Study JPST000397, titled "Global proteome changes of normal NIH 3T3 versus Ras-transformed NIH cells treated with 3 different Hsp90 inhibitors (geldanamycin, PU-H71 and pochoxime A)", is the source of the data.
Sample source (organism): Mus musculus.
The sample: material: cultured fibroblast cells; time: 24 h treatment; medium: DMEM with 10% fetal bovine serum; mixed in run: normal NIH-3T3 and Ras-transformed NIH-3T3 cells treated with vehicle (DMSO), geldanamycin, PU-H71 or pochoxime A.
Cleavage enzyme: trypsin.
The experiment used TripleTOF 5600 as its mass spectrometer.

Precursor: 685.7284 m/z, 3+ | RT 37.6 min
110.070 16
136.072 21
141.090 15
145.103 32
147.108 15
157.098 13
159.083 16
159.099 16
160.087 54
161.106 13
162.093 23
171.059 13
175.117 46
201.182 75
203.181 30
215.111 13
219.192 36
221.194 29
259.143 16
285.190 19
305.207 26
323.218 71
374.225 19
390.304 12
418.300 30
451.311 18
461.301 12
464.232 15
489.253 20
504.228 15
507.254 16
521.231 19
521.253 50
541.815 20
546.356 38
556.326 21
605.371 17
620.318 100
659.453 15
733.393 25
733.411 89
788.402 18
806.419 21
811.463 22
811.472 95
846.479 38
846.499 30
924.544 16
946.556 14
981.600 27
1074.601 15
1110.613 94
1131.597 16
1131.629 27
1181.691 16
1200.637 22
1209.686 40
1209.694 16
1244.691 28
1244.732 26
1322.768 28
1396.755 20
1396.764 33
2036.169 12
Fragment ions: 175.117 [y(1)], 390.304 [a(1)], 418.300 [b(1)], 546.356 [b(2)], 1200.637 [y(6)], 1396.755 [y(8)]
Possible peptides: {"[iTRAQ8plex]-LQLPVWEYK[iTRAQ8plex]DR": 0.90}
Chemical formula: C82[13C]14H151N23[15N]2O24
Intensity explained: 9%
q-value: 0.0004
Protein: ATP-dependent RNA helicase DHX15 (Dhx15, O35286)
Position in protein: 135-145
Measured neutral mass: 2054.163 Da